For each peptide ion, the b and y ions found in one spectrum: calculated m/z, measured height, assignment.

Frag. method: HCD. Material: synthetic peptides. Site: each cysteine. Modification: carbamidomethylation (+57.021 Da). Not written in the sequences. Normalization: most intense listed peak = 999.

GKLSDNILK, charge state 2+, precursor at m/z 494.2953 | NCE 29
147.1128 999 y1
186.1237 300 b2
244.1656 50 y4++
260.1969 460 y2
308.1585 40 b6++
373.2809 40 y3
386.2398 250 b4
487.3239 220 y4
501.2667 200 b5
602.3508 599 y5
615.3097 529 b6
728.3937 839 b7
841.4778 360 b8

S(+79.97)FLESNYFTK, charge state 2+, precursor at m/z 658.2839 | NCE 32
147.1128 170 y1
248.1605 200 y2
315.0740 100 b2
395.2289 170 y3
428.1581 120 b3
501.2505 20 y8++
558.2922 100 y4
672.3351 80 y5
759.3672 569 y6
888.4098 999 y7
1001.4938 360 y8
1148.5623 30 y9

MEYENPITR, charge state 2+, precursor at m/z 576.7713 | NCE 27
175.1190 50 y1
261.0904 689 b2
276.1666 70 y2
300.6768 20 y5++
389.2507 20 y3
424.1537 120 b3
446.7298 100 y7++
486.3035 410 y4
553.1963 50 b4
600.3464 370 y5
667.2392 40 b5
729.3890 320 y6
892.4523 999 y7
1021.4949 220 y8

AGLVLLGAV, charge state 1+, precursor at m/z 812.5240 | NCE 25
242.1499 100 b3
246.1448 90 y3
341.2183 340 b4
359.2289 150 y4
454.3024 999 b5
472.3130 410 y5
567.3865 879 b6
571.3813 90 y6
624.4079 360 b7
695.4450 589 b8

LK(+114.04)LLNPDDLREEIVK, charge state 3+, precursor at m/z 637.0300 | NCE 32
147.1128 340 y1
246.1812 200 y2
356.2292 240 b2
359.2653 50 y3
443.7715 340 y7++
469.3133 240 b3
488.3079 20 y4
501.2849 110 y8++
582.3973 80 b4
607.3248 529 y10++
617.3505 20 y5
664.3463 490 y11++
696.4403 90 b5
720.8883 569 y12++
773.4516 30 y6
775.9123 200 b12++
777.4303 999 y13++
832.4543 90 b13++
881.9885 30 b14++
886.5356 100 y7
898.4993 200 y14++
1001.5626 70 y8
1023.5469 20 b8
1116.5895 40 y9
1213.6423 280 y10
1327.6852 100 y11
1440.7693 20 y12

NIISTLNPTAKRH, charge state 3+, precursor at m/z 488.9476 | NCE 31
156.0768 190 y1
228.1343 440 b2
312.1779 40 y2
341.2183 70 b3
355.2088 120 y6++
412.2303 140 y7++
440.2728 30 y3
468.7723 120 y8++
511.3099 60 y4
519.2961 160 y9++
529.2980 30 b5
562.8122 759 y10++
612.3576 50 y5
619.3542 999 y11++
675.8962 20 y12++
709.4104 559 y6
823.4533 220 y7
936.5374 50 y8
1037.5851 30 y9
1124.6171 20 y10

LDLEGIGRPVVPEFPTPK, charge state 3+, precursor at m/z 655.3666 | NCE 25
229.1183 260 b2
244.1656 80 y2
342.2024 130 b3
408.2185 240 y7++
427.7402 30 b8++
442.2660 30 y4
457.7527 20 y8++
471.2449 90 b4
525.8007 40 b10++
528.2664 50 b5
555.8134 20 y10++
575.3350 50 b11++
589.3344 50 y5
633.8639 40 y11++
641.3505 30 b6
662.3746 370 y12++
718.3770 10 y6
718.9166 120 y13++
747.4274 999 y14++
811.9487 609 y15++
815.4298 310 y7
854.4730 20 b8
868.4907 519 y16++
914.4982 30 y8
926.0042 310 y17++
1050.5942 40 b10
1110.6194 40 y10
1149.6626 100 b11

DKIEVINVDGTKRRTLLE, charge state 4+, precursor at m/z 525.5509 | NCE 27
148.0604 80 y1
244.1292 20 b2
349.7078 20 b6++
357.2133 20 b3
358.5524 20 y9+++
406.7292 30 b7++
429.9175 20 y11+++
467.9318 60 y12+++
486.2558 120 b4
505.6265 80 y13+++
537.3250 160 y9++
585.3243 579 b5
594.8384 470 y10++
619.3582 20 y16+++
644.3726 330 y11++
698.4083 90 b6
701.3940 999 y12++
757.9361 90 y13++
807.4703 20 y14++
812.4512 60 b7